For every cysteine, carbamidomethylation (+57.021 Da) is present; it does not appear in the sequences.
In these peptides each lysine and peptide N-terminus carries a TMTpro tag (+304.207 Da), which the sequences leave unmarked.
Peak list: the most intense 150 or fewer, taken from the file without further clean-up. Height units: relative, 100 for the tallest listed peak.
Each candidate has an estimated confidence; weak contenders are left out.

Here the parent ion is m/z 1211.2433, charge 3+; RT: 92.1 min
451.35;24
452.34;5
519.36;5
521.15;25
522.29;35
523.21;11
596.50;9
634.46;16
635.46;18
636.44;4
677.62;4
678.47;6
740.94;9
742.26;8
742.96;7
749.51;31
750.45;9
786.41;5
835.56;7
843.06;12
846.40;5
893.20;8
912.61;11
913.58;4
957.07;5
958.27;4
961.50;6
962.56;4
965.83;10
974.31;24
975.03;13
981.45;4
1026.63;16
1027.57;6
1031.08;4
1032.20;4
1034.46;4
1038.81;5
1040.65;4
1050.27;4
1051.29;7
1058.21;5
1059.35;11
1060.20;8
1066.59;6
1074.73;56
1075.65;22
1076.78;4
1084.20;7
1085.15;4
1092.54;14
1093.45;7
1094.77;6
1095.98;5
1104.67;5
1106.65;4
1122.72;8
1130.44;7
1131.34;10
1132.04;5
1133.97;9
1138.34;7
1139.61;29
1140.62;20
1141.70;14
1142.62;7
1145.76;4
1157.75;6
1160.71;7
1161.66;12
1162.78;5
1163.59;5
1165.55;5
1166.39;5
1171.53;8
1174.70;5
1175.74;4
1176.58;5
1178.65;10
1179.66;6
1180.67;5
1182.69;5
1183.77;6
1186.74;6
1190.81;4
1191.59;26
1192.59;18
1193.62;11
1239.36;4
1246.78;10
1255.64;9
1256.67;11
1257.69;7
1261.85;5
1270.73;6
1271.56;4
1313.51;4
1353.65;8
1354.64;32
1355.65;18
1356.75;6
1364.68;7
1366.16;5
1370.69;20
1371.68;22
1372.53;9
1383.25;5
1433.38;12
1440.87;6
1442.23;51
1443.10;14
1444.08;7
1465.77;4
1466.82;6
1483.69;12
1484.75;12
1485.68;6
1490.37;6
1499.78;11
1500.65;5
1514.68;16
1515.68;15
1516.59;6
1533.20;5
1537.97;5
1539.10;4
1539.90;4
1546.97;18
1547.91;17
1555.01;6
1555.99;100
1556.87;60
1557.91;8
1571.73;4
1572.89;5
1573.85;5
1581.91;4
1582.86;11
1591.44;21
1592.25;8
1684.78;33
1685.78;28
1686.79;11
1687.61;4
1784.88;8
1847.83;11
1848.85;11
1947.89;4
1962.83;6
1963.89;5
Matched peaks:
m/z 451.35: y1
m/z 522.29: y2
m/z 635.46: y3
m/z 749.51: y4
m/z 912.61: y5
m/z 1026.63: y6
m/z 1255.64: y8
m/z 1370.69: y9
m/z 1483.69: y10
m/z 1784.88: y13
m/z 1947.89: y14
m/z 974.31: y14++
m/z 1059.35: y16++
m/z 1139.61: y17++
m/z 1270.73: y19++
m/z 1499.78: y23++
m/z 519.36: b2
m/z 634.46: b3
m/z 846.40: b5
m/z 961.50: b6
m/z 1092.54: b7
m/z 1191.59: b8
m/z 596.50: b8++
m/z 1354.64: b9
m/z 1514.68: b10
m/z 1571.73: b11
m/z 1684.78: b12
m/z 843.06: b12++
m/z 1847.83: b13
m/z 1962.83: b14
m/z 1074.73: b16++
m/z 1442.23: b22++
m/z 1555.99: b24++
m/z 1591.44: b25++
m/z 1353.65: y9-NH3
m/z 1465.77: y10-H2O
m/z 1122.72: b17-H2O++
m/z 452.34: y1 M+1
m/z 523.21: y2 M+1
m/z 636.44: y3 M+1
m/z 750.45: y4 M+1
m/z 913.58: y5 M+1
m/z 962.56: b6 M+1
m/z 1027.57: y6 M+1
m/z 1093.45: b7 M+1
m/z 1192.59: b8 M+1
m/z 1355.65: b9 M+1
m/z 1484.75: y10 M+1
m/z 1515.68: b10 M+1
m/z 1572.89: b11 M+1
m/z 1685.78: b12 M+1
m/z 1848.85: b13 M+1
m/z 1963.89: b14 M+1
Proposed sequence: TLDPDDMVYCGIYDN[Deamidated]ALDNDNYNLAK, likely; or TLDPDDMVYCGIYDNALDN[Deamidated]DNYNLAK, unlikely
Source protein: Glycogen debranching enzyme (AGL, P35573)
Position in protein: 1416-1441

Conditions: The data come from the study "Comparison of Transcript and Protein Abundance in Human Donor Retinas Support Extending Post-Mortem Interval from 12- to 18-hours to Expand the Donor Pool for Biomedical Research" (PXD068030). Sample organism: Homo sapiens. Conditions of this sample: material: retina (macular punch inferior to fovea); mixed in multiplex: post-mortem interval 12 h and 18 h, 7 donors; fraction: high pH fraction 22% acetonitrile. Peptides were produced with trypsin as the protease. Instrument used: Orbitrap Eclipse. Fragmentation used: CID. Fragments were measured at unit resolution, so match them within 0.5 m/z.